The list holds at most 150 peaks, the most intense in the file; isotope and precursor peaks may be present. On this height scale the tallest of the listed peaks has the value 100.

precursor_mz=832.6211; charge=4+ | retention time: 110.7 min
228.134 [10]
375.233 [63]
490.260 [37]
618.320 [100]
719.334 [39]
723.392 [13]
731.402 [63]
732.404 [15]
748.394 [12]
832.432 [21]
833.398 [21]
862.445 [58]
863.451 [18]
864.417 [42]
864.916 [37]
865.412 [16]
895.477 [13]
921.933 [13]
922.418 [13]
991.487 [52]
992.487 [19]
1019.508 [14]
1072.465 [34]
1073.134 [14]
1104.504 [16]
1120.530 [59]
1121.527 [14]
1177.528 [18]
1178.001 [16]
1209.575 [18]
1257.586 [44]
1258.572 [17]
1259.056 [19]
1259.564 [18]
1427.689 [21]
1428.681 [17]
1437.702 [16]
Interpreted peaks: 375.233 [y3] | 490.260 [y4] | 618.320 [y5] | 731.402 [y6] | 862.445 [y7] | 991.487 [y8] | 1120.530 [y9] | 1257.586 [y10] | 1427.689 [y12] | 864.417 [y14^2+] | 921.933 [y15^2+] | 1177.528 [y19^2+] | 1259.056 [y20^2+] | 732.404 [y6 isotope] | 863.451 [y7 isotope] | 864.916 [y14^2+ isotope] | 865.412 [y14^2+ 2nd isotope] | 992.487 [y8 isotope] | 1121.527 [y9 isotope] | 1259.564 [y20^2+ isotope] | 1428.681 [y12 isotope]
Possible peptides:
1. LSESEQHYFNSYDHYGIHEEMLQDTVR (secure)
PTMs: none; Matched intensity: 72%; Bond coverage: 13 of 26; From protein: Protein arginine N-methyltransferase 1 (HMT1, P38074); Protein positions: 16-42; Protein's organism: Saccharomyces cerevisiae; Order taken from the database: L1-H7, F9-Y12, H14-Y15, G16-I17, T25-R27

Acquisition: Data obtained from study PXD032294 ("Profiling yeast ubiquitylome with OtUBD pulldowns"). Origin (species): Saccharomyces cerevisiae. Sample details: material: whole cell lysate, affinity pulldown eluate; medium: YPD; time: mid-exponential phase. Digest: trypsin. The peptides were measured on Q Exactive.